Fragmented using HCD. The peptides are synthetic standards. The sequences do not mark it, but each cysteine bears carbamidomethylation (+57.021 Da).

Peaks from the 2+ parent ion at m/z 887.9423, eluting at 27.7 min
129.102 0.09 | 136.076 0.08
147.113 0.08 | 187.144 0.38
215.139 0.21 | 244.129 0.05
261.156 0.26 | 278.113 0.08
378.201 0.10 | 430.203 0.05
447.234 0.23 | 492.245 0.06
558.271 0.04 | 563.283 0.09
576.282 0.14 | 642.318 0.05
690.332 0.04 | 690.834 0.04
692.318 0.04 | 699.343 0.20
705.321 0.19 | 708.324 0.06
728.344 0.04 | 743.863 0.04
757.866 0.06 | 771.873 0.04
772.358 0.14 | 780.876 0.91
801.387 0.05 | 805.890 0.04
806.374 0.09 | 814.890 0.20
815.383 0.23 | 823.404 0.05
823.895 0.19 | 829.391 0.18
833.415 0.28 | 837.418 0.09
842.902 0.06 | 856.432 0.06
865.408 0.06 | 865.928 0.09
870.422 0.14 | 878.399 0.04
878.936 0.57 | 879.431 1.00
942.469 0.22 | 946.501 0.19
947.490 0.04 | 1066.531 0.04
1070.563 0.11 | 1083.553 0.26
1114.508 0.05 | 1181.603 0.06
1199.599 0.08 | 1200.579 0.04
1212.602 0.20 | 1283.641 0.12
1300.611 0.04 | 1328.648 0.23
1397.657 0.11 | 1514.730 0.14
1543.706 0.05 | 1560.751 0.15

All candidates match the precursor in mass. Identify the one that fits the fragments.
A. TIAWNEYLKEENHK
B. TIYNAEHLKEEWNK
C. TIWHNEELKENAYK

TIYNAEHLKEEWNK, labeled B.

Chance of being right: 0.99
Peak annotations: y1-H2O at 129.102, imm Y at 136.076, y1 at 147.113, a2 at 187.144, b2 at 215.139, y2-NH3 at 244.129, y2 at 261.156, int. YN at 278.113, b3 at 378.201, y3 at 447.234, b4 at 492.245, y4-H2O at 558.271, b5 at 563.283, y4 at 576.282, y10 2+ at 642.318, y11-H2O 2+ at 690.332, y11-NH3 2+ at 690.834, b6 at 692.318, y11 2+ at 699.343, y5 at 705.321, b12 2+ at 757.866, y12-H2O 2+ at 771.873, y12-NH3 2+ at 772.358, y12 2+ at 780.876, a7 at 801.387, b13-H2O 2+ at 805.890, b13-NH3 2+ at 806.374, b13 2+ at 814.890, b7 at 829.391, y6 at 833.415, y13 2+ at 837.418, precursor-H2O 2+ at 878.936, precursor-NH3 2+ at 879.431, b8 at 942.469, y7 at 946.501, y8-NH3 at 1066.531, b9 at 1070.563, y8 at 1083.553, b10-H2O at 1181.603, b10 at 1199.599, y9 at 1212.602, y10 at 1283.641, b11 at 1328.648, b12 at 1514.730, y12-NH3 at 1543.706, y12 at 1560.751